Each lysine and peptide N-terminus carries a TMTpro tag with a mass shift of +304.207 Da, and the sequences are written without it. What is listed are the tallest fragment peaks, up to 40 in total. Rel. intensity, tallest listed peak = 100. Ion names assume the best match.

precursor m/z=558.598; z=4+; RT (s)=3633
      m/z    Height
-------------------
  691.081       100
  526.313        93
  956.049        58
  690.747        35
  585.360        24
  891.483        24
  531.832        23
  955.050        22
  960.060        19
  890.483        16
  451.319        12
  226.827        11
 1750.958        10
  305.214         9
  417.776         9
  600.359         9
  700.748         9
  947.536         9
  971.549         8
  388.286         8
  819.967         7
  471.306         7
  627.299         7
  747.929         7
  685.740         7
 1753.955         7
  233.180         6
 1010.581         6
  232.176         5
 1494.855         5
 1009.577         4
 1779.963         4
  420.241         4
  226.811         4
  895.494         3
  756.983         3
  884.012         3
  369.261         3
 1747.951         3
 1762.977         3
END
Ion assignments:
m/z 305.214: whole tag
m/z 369.261: b1^2
m/z 417.776: y4^2
m/z 451.319: y1
m/z 471.306: b3^2
m/z 531.832: y6^2
m/z 585.360: b5^2
m/z 747.929: y10^2
m/z 1494.855: y10
Possible peptides:
1. KGFIDVEQVRK (highly likely)
Modified residues: only the fixed ones | Molecular formula: C83[13C]21H174N20[15N]6O26 | Monoisotopic mass: 2230.3619 Da | Share of listed intensity explained: 16% | Backbone bonds with an ion: 5 of 10

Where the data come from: Proteolytic enzyme: trypsin. Instrument used: Orbitrap Fusion Lumos.